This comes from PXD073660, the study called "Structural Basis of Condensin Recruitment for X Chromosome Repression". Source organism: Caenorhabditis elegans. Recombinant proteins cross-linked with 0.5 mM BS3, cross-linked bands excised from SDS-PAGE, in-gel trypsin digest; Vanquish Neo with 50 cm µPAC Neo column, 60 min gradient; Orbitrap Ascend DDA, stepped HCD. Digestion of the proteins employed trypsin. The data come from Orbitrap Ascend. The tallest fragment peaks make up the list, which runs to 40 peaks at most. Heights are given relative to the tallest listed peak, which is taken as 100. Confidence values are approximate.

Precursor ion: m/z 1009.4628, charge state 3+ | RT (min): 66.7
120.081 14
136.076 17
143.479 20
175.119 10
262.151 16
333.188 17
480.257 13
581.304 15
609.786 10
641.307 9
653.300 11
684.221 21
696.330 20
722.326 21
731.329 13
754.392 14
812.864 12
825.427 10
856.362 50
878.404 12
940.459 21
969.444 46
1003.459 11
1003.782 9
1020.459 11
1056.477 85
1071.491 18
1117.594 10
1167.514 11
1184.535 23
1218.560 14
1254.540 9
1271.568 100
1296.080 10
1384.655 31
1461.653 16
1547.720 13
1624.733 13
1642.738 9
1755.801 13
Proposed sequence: MSTLHALADMFSSSYLSQSLC(+57.02)DTFASR
Certainty: 0.99
Monoisotopic mass: 3025.3620 Da; Backbone bonds with an ion: 20 of 26; Protein: Condensin complex subunit 1 (dpy-28, Q9U2M1); Residues: 396-422; Organism: Caenorhabditis elegans; Precursor neutral mass: 3025.367 Da; Residues the ladder does not order: M1-A6
Peak identities: {"y1": 175.12, "y2": 262.15, "y3": 333.19, "y4": 480.26, "y5": 581.30, "y6": 696.33, "y7": 856.36, "y8": 969.44, "y9": 1056.48, "y10": 1184.54, "y11": 1271.57, "y12": 1384.66, "y13": 1547.72, "b6": 641.31, "b7": 754.39, "b8": 825.43, "b9": 940.46, "b10": 1071.49, "b11": 1218.56, "b11^2": 609.79, "b12^2": 653.30, "b16": 1755.80, "b16^2": 878.40, "y10-NH3": 1167.51, "y11-NH3": 1254.54, "b14-H2O": 1461.65, "b14-H2O^2": 731.33, "b15-H2O^2": 812.86, "b19-H2O^2": 1020.46, "p-H2O^3": 1003.46, "p-NH3^3": 1003.78, "imm. F": 120.08, "imm. Y": 136.08}